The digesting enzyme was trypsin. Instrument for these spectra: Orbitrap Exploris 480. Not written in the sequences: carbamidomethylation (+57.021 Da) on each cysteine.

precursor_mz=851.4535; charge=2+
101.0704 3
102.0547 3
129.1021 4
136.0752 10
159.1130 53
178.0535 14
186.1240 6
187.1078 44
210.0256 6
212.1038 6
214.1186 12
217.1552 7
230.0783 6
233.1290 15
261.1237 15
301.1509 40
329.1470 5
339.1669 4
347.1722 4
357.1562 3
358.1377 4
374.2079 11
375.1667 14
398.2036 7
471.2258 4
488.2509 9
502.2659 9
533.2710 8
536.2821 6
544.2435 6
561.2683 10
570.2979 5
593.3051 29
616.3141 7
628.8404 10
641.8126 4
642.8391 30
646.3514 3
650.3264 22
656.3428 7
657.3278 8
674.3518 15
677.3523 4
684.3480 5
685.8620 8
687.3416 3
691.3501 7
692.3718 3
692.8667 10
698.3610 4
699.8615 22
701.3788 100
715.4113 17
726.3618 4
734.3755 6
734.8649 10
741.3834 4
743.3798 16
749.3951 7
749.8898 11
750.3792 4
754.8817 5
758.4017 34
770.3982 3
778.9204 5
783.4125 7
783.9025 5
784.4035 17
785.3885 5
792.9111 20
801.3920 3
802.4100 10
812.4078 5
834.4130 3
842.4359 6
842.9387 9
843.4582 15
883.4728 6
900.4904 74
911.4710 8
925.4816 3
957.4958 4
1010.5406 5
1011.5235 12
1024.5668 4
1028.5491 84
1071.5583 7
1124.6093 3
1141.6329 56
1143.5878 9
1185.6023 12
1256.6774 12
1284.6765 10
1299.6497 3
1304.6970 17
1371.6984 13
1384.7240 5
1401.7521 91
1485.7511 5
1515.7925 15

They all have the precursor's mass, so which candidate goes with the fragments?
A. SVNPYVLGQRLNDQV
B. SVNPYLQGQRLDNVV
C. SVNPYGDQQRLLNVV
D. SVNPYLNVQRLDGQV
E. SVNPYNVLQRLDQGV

SVNPYLQGQRLDNVV, candidate B. Series b and y, matched ions: 11 for A, 23 for B, 15 for C, 13 for D and 11 for E.

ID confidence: almost certain, 99%
Explained peaks:
| m/z | ion |
|---|---|
| 701.3788 | y(12)^2+ |
| 1401.7521 | y(12) |
| 1028.5491 | y(9) |
| 900.4904 | y(8) |
| 1141.6329 | y(10) |
| 159.1130 | a(2) |
| 187.1078 | b(2) |
| 301.1509 | b(3) |
| 758.4017 | y(13)^2+ |
| 792.9111 | b(14)^2+ |
| 1304.6970 | y(11) |
| 715.4113 | y(6) |
| 784.4035 | b(7)-H2O |
| 743.3798 | b(13)^2+ |
| 261.1237 | internal PY |
| 233.1290 | internal PY-CO |
| 674.3518 | b(6) |
| 1515.7925 | y(13) |
| 375.1667 | internal NPY |
| 1371.6984 | b(12) |
| 1011.5235 | y(9)-NH3 |
| 214.1186 | internal VN |
| 1256.6774 | b(11) |
| 374.2079 | internal PYL |
| 749.8898 | y(13)-NH3^2+ |
| 628.8404 | b(11)^2+ |
| 561.2683 | b(5) |
| 734.8649 | b(13)-NH3^2+ |
| 136.0752 | Imm-Y |
| 692.8667 | y(12)-NH3^2+ |
| 802.4100 | b(7) |
| 842.9387 | parent-NH3^2+ |
| 1143.5878 | b(10) |
| 488.2509 | internal NPYL |
| 502.2659 | internal PYLQ |
| 657.3278 | b(6)-NH3 |
| 533.2710 | a(5) |
| 749.3951 | y(13)-H2O^2+ |
| 217.1552 | y(2) |
| 656.3428 | b(6)-H2O |
| 398.2036 | b(4) |
| 544.2435 | b(5)-NH3 |
| 230.0783 | internal DN |
| 212.1038 | internal NP |
| 186.1240 | internal VN-CO |
| 734.3755 | b(13)-H2O^2+ |
| 1485.7511 | b(13) |
| 329.1470 | internal DNV |
| 783.9025 | b(14)-H2O^2+ |
| 1384.7240 | y(12)-NH3 |
| 1010.5406 | y(9)-H2O |
| 785.3885 | b(7)-NH3 |
| 677.3523 | b(12)-H2O^2+ |
| 692.3718 | y(12)-H2O^2+ |
| 1124.6093 | y(10)-NH3 |
| 101.0704 | Imm-Q |
| 687.3416 | internal PYLQGQ |